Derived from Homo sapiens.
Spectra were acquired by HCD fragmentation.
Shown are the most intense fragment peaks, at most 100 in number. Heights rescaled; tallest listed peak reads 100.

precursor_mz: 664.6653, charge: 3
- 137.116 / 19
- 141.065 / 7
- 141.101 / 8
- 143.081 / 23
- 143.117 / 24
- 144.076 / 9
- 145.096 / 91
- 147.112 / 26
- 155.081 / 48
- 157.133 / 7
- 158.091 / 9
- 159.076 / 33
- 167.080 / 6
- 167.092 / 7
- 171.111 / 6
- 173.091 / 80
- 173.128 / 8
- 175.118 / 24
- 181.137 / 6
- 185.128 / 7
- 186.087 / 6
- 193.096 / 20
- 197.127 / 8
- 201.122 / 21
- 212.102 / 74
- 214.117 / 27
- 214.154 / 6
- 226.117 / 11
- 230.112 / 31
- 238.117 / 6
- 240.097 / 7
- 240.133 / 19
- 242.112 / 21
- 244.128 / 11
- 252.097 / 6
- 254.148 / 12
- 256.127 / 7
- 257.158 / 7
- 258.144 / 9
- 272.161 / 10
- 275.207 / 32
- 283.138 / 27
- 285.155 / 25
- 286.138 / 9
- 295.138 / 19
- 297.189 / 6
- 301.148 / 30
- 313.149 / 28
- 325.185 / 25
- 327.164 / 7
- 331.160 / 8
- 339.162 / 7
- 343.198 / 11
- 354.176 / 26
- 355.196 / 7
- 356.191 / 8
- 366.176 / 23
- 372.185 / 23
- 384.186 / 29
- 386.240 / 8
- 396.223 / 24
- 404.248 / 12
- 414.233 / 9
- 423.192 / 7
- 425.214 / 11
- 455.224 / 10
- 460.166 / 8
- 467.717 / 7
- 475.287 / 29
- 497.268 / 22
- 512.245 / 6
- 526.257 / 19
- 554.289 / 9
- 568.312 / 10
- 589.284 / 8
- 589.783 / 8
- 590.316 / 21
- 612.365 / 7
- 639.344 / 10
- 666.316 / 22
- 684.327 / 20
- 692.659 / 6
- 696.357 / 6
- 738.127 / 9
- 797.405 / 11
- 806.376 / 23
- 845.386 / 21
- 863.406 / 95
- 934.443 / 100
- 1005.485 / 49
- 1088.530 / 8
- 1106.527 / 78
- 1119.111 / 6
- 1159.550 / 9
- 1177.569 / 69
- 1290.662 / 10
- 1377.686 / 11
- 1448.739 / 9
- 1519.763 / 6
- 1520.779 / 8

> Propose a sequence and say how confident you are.
ATGTAAAASLATAAGSEDAEKK
How sure: 99%
Could also be: n/a

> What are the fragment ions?
ion	m/z
int. TG-H2O	141.065
int. AA	143.081
a2	145.096
y1	147.112
b2-H2O	155.081
int. LA-CO	157.133
int. TG	159.076
b2	173.091
int. SL-CO	173.128
int. LA	185.128
int. SL	201.122
b3-H2O	212.102
int. AAA	214.117
int. TAA-H2O	226.117
b3	230.112
int. EK-H2O	240.133
int. TAA	244.128
int. ASL-H2O	254.148
int. EK	258.144
int. ASL	272.161
y2	275.207
int. AAAA	285.155
int. GTAA	301.148
b4-H2O	313.149
b4	331.160
int. AASL	343.198
b5-H2O	384.186
y3-H2O	386.240
y3	404.248
b6-H2O	455.224
y4	475.287
b7-H2O	526.257
y12++	589.284
y12++ 13C	589.783
y5	590.316
b9-H2O	684.327
b10-H2O	797.405
y7	806.376
y8-H2O	845.386
y8	863.406
y9	934.443
y10	1005.485
y11-H2O	1088.530
y11	1106.527
y12-H2O	1159.550
y12	1177.569
y13	1290.662
y14	1377.686
y16	1519.763
y16 13C	1520.779

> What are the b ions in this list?
b2, b3 and b4.

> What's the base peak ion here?
The peak at m/z 934.443 is assigned to y9, which represents the last 9 residues (AGSEDAEKK), charge 1+.

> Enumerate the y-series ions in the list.
y1, y2, y3, y4, y5, y7, y8, y9, y10, y11, y12, y13, y14 and y16.

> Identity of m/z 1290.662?
The ion y13 gives the peak at m/z 1290.662; it corresponds to the last 13 residues (LATAAGSEDAEKK), charge 1+.